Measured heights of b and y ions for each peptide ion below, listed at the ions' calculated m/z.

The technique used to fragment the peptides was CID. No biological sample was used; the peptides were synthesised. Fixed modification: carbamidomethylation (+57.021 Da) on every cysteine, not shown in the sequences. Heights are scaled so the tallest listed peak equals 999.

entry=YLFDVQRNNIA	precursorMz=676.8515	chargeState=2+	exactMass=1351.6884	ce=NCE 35
| MZ | relative abundance | Annotation |
| --- | --- | --- |
| 277.155 | 50 | b_2 |
| 539.250 | 70 | b_4 |
| 575.786 | 200 | b_9++ |
| 587.326 | 80 | y_5 |
| 632.328 | 999 | b_10++ |
| 638.318 | 30 | b_5 |
| 715.385 | 60 | y_6 |
| 766.377 | 40 | b_6 |
| 814.453 | 20 | y_7 |
| 922.478 | 30 | b_7 |
| 929.480 | 40 | y_8 |
| 1036.521 | 20 | b_8 |
| 1076.548 | 20 | y_9 |
| 1150.564 | 50 | b_9 |

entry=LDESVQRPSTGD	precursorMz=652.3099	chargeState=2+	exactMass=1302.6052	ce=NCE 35
| MZ | relative abundance | Annotation |
| --- | --- | --- |
| 229.118 | 60 | b_2 |
| 292.114 | 40 | y_3 |
| 358.161 | 60 | b_3 |
| 379.146 | 10 | y_4 |
| 380.683 | 10 | y_7++ |
| 445.193 | 60 | b_4 |
| 463.241 | 10 | b_8++ |
| 473.733 | 30 | y_9++ |
| 476.199 | 829 | y_5 |
| 506.757 | 20 | b_9++ |
| 538.254 | 160 | y_10++ |
| 544.261 | 200 | b_5 |
| 557.280 | 230 | b_10++ |
| 585.791 | 330 | b_11++ |
| 595.768 | 40 | y_11++ |
| 632.300 | 639 | y_6 |
| 672.320 | 130 | b_6 |
| 760.358 | 679 | y_7 |
| 828.421 | 999 | b_7 |
| 859.427 | 160 | y_8 |
| 925.474 | 30 | b_8 |
| 946.459 | 190 | y_9 |
| 1012.506 | 70 | b_9 |
| 1075.501 | 60 | y_10 |
| 1113.553 | 20 | b_10 |
| 1190.528 | 10 | y_11 |

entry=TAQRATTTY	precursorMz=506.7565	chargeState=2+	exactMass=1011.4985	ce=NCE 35
| MZ | relative abundance | Annotation |
| --- | --- | --- |
| 173.092 | 120 | b_2 |
| 182.081 | 549 | y_1 |
| 229.130 | 30 | b_4++ |
| 264.648 | 50 | b_5++ |
| 283.129 | 599 | y_2 |
| 301.151 | 30 | b_3 |
| 356.685 | 40 | y_6++ |
| 365.696 | 80 | b_7++ |
| 384.177 | 519 | y_3 |
| 416.220 | 579 | b_8++ |
| 420.714 | 360 | y_7++ |
| 456.233 | 90 | y_8++ |
| 457.252 | 210 | b_4 |
| 485.224 | 330 | y_4 |
| 528.289 | 230 | b_5 |
| 556.261 | 100 | y_5 |
| 629.337 | 819 | b_6 |
| 712.362 | 240 | y_6 |
| 730.384 | 779 | b_7 |
| 831.432 | 999 | b_8 |
| 840.421 | 490 | y_7 |

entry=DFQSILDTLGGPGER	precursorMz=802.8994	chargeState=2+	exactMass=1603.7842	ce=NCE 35
| MZ | relative abundance | Annotation |
| --- | --- | --- |
| 263.103 | 10 | b_2 |
| 391.161 | 40 | b_3 |
| 458.236 | 250 | y_4 |
| 478.193 | 40 | b_4 |
| 515.257 | 809 | y_5 |
| 572.279 | 999 | y_6 |
| 591.277 | 120 | b_5 |
| 671.852 | 90 | y_13++ |
| 685.363 | 170 | y_7 |
| 704.361 | 160 | b_6 |
| 745.386 | 20 | y_14++ |
| 786.410 | 170 | y_8 |
| 819.388 | 40 | b_7 |
| 901.437 | 390 | y_9 |
| 920.436 | 150 | b_8 |
| 1014.521 | 709 | y_10 |
| 1033.520 | 280 | b_9 |
| 1090.542 | 509 | b_10 |
| 1127.605 | 60 | y_11 |
| 1147.563 | 160 | b_11 |
| 1214.638 | 100 | y_12 |
| 1301.637 | 10 | b_13 |
| 1430.680 | 50 | b_14 |

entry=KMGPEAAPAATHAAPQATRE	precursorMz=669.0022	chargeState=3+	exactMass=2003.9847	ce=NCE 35
| MZ | relative abundance | Annotation |
| --- | --- | --- |
| 260.143 | 30 | b_2 |
| 317.164 | 10 | b_3 |
| 351.182 | 20 | y_6++ |
| 405.209 | 20 | y_3 |
| 462.734 | 10 | b_10++ |
| 476.246 | 30 | y_4 |
| 490.749 | 130 | y_9++ |
| 513.258 | 20 | b_11++ |
| 541.273 | 60 | y_10++ |
| 543.260 | 20 | b_5 |
| 576.791 | 20 | y_11++ |
| 581.787 | 380 | b_12++ |
| 604.305 | 40 | y_5 |
| 614.297 | 40 | b_6 |
| 617.306 | 739 | b_13++ |
| 652.824 | 739 | b_14++ |
| 660.836 | 160 | y_13++ |
| 685.334 | 50 | b_7 |
| 696.355 | 110 | y_14++ |
| 701.358 | 999 | y_6 |
| 731.873 | 120 | y_15++ |
| 765.380 | 20 | b_16++ |
| 772.395 | 599 | y_7 |
| 796.395 | 40 | y_16++ |
| 800.899 | 30 | b_17++ |
| 843.432 | 509 | y_8 |
| 844.921 | 280 | y_17++ |
| 851.422 | 20 | b_18++ |
| 853.424 | 30 | b_9 |
| 873.432 | 609 | y_18++ |
| 924.461 | 90 | b_10 |
| 938.952 | 559 | y_19++ |
| 980.491 | 80 | y_9 |
| 1025.508 | 220 | b_11 |
| 1081.538 | 30 | y_10 |
| 1152.576 | 10 | y_11 |
| 1320.666 | 80 | y_13 |

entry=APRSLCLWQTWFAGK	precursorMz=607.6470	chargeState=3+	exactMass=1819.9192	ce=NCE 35
| MZ | relative abundance | Annotation |
| --- | --- | --- |
| 204.134 | 79 | y_2 |
| 263.161 | 13 | b_5++ |
| 275.171 | 92 | y_3 |
| 325.198 | 26 | b_3 |
| 343.176 | 79 | b_6++ |
| 355.187 | 39 | y_6++ |
| 399.718 | 250 | b_7++ |
| 419.216 | 53 | y_7++ |
| 422.240 | 197 | y_4 |
| 492.758 | 999 | b_8++ |
| 512.256 | 302 | y_8++ |
| 525.314 | 92 | b_5 |
| 556.787 | 500 | b_9++ |
| 568.798 | 92 | y_9++ |
| 648.813 | 26 | y_10++ |
| 685.345 | 158 | b_6 |
| 700.351 | 197 | b_11++ |
| 705.355 | 39 | y_11++ |
| 709.367 | 500 | y_6 |
| 748.871 | 39 | y_12++ |
| 773.885 | 131 | b_12++ |
| 798.429 | 368 | b_7 |
| 809.403 | 250 | b_13++ |
| 826.922 | 39 | y_13++ |
| 837.425 | 644 | y_7 |
| 875.448 | 53 | y_14++ |
| 984.508 | 118 | b_8 |
| 1023.505 | 118 | y_8 |
| 1112.567 | 26 | b_9 |
| 1136.589 | 26 | y_9 |

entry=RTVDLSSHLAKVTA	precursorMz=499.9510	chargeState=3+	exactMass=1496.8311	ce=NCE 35
| MZ | relative abundance | Annotation |
| --- | --- | --- |
| 191.103 | 140 | y_2 |
| 245.155 | 20 | y_5++ |
| 258.156 | 10 | b_2 |
| 290.171 | 20 | y_3 |
| 301.697 | 10 | y_6++ |
| 336.687 | 20 | b_6++ |
| 357.224 | 40 | b_3 |
| 370.227 | 270 | y_7++ |
| 380.203 | 10 | b_7++ |
| 413.743 | 150 | y_8++ |
| 418.266 | 120 | y_4 |
| 448.733 | 729 | b_8++ |
| 457.259 | 80 | y_9++ |
| 472.251 | 999 | b_4 |
| 489.303 | 350 | y_5 |
| 505.275 | 250 | b_9++ |
| 513.801 | 509 | y_10++ |
| 540.793 | 240 | b_10++ |
| 571.314 | 20 | y_11++ |
| 585.336 | 130 | b_5 |
| 602.387 | 330 | y_6 |
| 604.841 | 370 | b_11++ |
| 620.848 | 30 | y_12++ |
| 654.375 | 599 | b_12++ |
| 671.372 | 30 | y_13++ |
| 672.367 | 140 | b_6 |
| 704.899 | 170 | b_13++ |
| 739.446 | 70 | y_7 |
| 759.400 | 280 | b_7 |
| 826.478 | 20 | y_8 |
| 896.458 | 50 | b_8 |
| 1009.543 | 20 | b_9 |
| 1080.580 | 10 | b_10 |